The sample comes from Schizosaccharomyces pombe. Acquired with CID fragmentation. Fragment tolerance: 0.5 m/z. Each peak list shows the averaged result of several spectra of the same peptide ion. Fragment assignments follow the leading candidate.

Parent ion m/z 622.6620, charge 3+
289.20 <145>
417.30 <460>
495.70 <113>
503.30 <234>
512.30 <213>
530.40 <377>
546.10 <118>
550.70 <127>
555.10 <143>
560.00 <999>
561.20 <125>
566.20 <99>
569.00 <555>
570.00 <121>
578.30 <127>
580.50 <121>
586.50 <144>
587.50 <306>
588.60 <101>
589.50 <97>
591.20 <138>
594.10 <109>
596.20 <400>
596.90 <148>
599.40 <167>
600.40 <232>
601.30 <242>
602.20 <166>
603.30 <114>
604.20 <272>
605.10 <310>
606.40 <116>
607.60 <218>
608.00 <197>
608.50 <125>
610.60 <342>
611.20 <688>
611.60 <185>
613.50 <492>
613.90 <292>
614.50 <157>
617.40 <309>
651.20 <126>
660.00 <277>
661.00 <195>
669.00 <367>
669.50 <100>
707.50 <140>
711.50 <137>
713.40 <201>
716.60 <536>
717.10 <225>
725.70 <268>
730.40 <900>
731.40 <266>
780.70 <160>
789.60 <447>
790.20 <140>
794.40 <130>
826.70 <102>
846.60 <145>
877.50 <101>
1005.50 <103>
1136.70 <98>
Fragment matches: y2+ at 289.20, y3+ at 417.30, b9++ or y4-H2O+ at 512.30, y4+ at 530.40, b10-H2O++ at 560.00, b10++ at 569.00, y5-H2O+ at 599.40, y5-NH3+ at 600.40, y5+ at 617.40, b12-H2O++ at 660.00, b12++ at 669.00, b13-H2O++ at 716.60, b13++ at 725.70, y6+ at 730.40, y6+ M+1 at 731.40, b14-H2O++ at 780.70, b14++ at 789.60, b7+ at 794.40, b15++ at 846.60, b10+ at 1136.70
First choice: DHADELLQTLISLQNR [99%]
Chemical formula: C79H132N24O28
Explained intensity: 46%
Protein match: DNA replication checkpoint protein tel2 (tel2, Q9P3W5)
Protein positions: 549-564
Order not shown by the fragments: D1-L7, Q8-L10